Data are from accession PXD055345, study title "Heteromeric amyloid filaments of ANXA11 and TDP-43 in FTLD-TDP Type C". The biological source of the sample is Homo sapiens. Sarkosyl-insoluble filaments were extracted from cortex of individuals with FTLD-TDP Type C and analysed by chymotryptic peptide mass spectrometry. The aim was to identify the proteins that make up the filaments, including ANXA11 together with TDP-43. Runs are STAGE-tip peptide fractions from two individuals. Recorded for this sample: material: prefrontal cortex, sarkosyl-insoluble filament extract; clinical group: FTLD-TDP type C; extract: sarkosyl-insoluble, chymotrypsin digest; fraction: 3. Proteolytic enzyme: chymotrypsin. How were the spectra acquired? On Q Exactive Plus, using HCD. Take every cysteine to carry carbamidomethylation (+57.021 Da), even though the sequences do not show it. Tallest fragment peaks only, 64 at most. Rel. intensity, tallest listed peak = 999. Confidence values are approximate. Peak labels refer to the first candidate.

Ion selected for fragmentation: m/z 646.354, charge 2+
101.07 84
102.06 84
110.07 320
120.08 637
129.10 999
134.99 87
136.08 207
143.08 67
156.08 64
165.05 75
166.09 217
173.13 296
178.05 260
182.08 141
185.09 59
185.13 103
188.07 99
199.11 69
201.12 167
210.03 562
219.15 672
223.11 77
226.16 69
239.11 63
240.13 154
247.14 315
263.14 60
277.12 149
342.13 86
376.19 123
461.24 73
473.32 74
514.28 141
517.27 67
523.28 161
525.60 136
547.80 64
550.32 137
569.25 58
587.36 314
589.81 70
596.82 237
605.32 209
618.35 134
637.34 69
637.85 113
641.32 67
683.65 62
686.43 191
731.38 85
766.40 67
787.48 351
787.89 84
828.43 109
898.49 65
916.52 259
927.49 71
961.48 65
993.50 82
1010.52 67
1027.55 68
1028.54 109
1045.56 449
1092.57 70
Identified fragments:
y4: 473.32
y5: 587.36
y6: 686.43
y7: 787.48
y8: 916.52
y9: 1045.56
y9(2+): 523.28
y10(2+): 596.82
b2: 247.14
b3: 376.19
y9-H2O: 1027.55
y9-NH3: 1028.54
y9-H2O(2+): 514.28
a2: 219.15
internal TV-CO: 173.13
internal TV: 201.12
internal FE: 277.12
imm. E: 102.06
imm. F: 120.08
Likeliest peptide: VFEETVNGRKL
ID confidence: 0.99
Modified residues: none
Intensity explained: 45%
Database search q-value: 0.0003
Protein: Glycerol-3-phosphate dehydrogenase 1-like protein (GPD1L, Q8N335)
Location: 42-52
Measured neutral mass: 1290.693 Da